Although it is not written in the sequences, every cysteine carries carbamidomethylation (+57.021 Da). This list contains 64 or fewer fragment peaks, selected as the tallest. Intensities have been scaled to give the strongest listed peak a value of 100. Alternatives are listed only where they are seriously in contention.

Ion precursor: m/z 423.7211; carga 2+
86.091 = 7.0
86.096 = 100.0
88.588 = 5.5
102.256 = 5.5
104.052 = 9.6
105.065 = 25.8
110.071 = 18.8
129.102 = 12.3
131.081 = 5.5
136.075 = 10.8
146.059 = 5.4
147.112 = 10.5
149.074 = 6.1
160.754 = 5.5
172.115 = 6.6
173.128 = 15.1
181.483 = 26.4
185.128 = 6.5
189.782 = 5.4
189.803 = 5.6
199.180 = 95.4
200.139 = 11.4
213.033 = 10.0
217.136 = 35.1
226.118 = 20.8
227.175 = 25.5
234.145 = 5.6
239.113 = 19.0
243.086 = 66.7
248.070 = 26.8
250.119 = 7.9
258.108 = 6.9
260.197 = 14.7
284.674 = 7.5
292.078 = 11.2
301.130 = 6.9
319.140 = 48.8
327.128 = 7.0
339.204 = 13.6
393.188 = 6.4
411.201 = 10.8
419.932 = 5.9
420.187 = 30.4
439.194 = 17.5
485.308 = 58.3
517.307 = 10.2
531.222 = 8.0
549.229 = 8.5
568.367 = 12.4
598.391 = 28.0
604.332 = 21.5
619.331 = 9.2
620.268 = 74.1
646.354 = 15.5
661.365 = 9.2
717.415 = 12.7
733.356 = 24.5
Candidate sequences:
* LLAETHY (99%)
Modifications: none | Monoisotopic mass: 845.4283 Da | Intensity explained: 45% | Bonds covered: 5 of 6 | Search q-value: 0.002 | Protein: Nuclear autoantigenic sperm protein (NASP, P49321) | Protein positions: 582-588 | Protein's organism: Homo sapiens | Termini: one end was not made by the enzyme | Order taken from the database: H6-Y7
Interpreted peaks:
- L/I immonium, 86.10
- H immonium, 110.07
- Y immonium, 136.08
- int LA, 185.13
- a2, 199.18
- b2, 227.18
- int TH, 239.11
- y2-H2O, 301.13
- y2, 319.14
- y3, 420.19
- int AETH, 439.19
- y4-H2O, 531.22
- y4, 549.23
- y5, 620.27
- y6, 733.36

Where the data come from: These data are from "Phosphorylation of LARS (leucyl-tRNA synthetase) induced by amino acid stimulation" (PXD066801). The sample under study is from Homo sapiens. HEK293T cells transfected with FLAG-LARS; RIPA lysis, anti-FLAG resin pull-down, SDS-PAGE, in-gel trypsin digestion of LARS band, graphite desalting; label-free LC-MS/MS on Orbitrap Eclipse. The sample: strain: HEK293T; material: cells; genotype: overexpression of FLAG-tagged LARS; extract: anti-FLAG affinity purification, in-gel digest of LARS band. The protein sample was treated with trypsin for digestion. Spectra from Orbitrap Eclipse.